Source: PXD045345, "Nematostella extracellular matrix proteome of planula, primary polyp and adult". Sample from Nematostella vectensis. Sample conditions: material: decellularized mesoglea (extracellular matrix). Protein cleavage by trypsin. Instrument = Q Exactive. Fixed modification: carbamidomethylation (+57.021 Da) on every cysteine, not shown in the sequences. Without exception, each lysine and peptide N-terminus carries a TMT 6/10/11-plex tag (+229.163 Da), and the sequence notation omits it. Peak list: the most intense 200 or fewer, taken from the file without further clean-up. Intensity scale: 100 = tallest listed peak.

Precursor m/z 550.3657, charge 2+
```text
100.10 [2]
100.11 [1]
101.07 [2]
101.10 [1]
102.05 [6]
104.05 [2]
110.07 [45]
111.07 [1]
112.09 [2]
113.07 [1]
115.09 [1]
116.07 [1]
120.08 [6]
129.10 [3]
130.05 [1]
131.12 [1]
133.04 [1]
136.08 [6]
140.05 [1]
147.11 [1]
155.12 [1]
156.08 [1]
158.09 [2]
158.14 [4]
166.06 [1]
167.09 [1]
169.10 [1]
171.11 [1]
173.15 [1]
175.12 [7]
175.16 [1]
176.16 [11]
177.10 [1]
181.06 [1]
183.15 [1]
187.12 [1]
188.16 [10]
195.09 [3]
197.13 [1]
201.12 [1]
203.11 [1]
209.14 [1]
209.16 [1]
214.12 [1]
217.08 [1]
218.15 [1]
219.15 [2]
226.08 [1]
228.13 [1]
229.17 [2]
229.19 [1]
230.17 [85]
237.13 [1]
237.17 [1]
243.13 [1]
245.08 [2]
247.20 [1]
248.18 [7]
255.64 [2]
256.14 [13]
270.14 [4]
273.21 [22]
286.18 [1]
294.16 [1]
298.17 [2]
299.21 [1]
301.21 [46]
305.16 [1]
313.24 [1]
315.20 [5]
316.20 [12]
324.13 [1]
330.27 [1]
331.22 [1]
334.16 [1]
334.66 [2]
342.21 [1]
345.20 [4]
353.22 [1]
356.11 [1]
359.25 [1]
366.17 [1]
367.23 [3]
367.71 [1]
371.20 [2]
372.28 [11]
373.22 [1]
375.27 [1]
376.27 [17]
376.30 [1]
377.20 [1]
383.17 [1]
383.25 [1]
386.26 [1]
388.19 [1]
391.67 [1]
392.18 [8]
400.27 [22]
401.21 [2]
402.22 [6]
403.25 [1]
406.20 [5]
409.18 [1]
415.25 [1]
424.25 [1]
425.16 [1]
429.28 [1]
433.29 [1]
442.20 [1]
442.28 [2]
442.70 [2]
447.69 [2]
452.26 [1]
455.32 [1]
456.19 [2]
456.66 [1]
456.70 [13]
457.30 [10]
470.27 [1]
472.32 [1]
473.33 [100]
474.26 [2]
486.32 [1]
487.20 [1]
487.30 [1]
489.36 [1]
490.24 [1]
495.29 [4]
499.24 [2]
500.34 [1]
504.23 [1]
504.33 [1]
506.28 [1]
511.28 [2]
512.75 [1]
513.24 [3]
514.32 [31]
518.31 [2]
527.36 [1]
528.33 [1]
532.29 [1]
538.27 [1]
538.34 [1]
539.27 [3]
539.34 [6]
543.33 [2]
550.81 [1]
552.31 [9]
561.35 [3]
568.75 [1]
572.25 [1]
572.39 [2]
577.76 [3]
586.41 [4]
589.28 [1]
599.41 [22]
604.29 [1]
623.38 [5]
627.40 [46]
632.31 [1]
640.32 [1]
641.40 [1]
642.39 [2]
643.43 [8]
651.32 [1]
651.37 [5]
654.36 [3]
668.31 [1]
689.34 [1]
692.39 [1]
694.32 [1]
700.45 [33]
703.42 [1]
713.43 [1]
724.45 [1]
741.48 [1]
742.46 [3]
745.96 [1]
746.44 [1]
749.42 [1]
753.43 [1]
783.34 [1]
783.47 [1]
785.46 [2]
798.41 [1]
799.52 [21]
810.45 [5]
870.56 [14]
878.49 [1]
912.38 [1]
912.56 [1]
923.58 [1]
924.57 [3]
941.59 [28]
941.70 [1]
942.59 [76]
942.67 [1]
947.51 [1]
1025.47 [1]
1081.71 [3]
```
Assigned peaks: 376.27 is y1, 473.33 is y2, 586.41 is y3, 643.43 is y4, 700.45 is y5, 799.52 is y6, 301.21 is b1, 400.27 is b2, 457.30 is b3, 514.32 is b4, 627.40 is b5, 724.45 is b6, 359.25 is y1-NH3, 455.32 is y2-H2O, 273.21 is a1, 372.28 is a2, 486.32 is a4, 599.41 is a5, 171.11 is internal GL, 214.12 is internal VGG, 228.13 is internal GGL, 230.17 is tag ion
Rank 1: AVGGLPK
How sure: 99%
Modified residues: only the fixed ones; Mass error: +0.2 ppm; Bond coverage: 6 of 6; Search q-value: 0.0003; Protein: Ubiquitin conjugation factor E4 A (NEMVEDRAFT_v1g240861, A7RUX2); Position in protein: 96-102; Taxon: Nematostella vectensis; Observed mass: 1098.717 Da